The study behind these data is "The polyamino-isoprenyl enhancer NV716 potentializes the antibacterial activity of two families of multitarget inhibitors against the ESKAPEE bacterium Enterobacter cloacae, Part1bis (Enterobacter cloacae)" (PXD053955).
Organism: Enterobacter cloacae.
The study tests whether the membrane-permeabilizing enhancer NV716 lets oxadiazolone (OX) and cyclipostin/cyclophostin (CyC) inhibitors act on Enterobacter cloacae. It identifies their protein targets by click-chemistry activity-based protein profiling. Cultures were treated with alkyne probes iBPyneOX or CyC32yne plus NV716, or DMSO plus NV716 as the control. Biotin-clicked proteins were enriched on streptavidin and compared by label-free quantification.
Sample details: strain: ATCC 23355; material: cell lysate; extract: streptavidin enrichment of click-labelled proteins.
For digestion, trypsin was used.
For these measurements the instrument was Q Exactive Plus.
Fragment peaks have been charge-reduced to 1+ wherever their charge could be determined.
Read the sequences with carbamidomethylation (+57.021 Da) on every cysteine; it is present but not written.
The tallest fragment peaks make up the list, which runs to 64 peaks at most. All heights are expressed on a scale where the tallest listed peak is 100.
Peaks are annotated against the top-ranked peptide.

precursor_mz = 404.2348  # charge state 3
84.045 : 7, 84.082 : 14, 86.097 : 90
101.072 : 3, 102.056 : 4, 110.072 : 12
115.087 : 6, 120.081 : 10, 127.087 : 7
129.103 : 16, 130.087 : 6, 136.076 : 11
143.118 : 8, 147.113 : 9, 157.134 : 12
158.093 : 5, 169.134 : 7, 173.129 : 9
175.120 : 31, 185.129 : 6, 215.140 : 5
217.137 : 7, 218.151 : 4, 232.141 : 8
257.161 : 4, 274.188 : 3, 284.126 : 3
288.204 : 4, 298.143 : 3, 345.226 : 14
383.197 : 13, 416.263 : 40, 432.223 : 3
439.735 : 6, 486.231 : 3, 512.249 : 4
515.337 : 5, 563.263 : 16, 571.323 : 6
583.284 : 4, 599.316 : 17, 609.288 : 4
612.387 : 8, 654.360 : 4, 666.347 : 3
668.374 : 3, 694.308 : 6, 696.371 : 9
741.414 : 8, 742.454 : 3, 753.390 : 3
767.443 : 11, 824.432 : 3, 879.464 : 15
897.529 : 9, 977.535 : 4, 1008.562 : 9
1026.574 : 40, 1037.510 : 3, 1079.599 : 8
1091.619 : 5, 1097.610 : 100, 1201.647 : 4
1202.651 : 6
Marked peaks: y1 +R 175.120 | y2 +V 274.188 | y3 +A 345.226 | y4 +A 416.263 | y5 +V 515.337 | y6 +P 612.387 | y8 +RE 897.529 | y9 +E 1026.574 | y10 +A 1097.610 | b2 +LA 185.129 | b5 +ERE 599.316 | b6 +P 696.371 | y1-NH3 158.093 | y2-NH3 257.161 | y9-H2O 1008.562 | y10-H2O 1079.599 | a2 157.134 | a5 571.323 | a6 668.374 | AERE internal 486.231 | EREP internal 512.249 | imm. E-H2O 84.045 | imm. L/I 86.097 | imm. E 102.056
Best match: LAEREPVAAVR (near certain)
Mods: none; Share of listed intensity explained: 61%; Bonds covered: 9 of 10; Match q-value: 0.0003; Observed mass: 1209.683 Da; Residues whose order the peaks leave open: R4-E5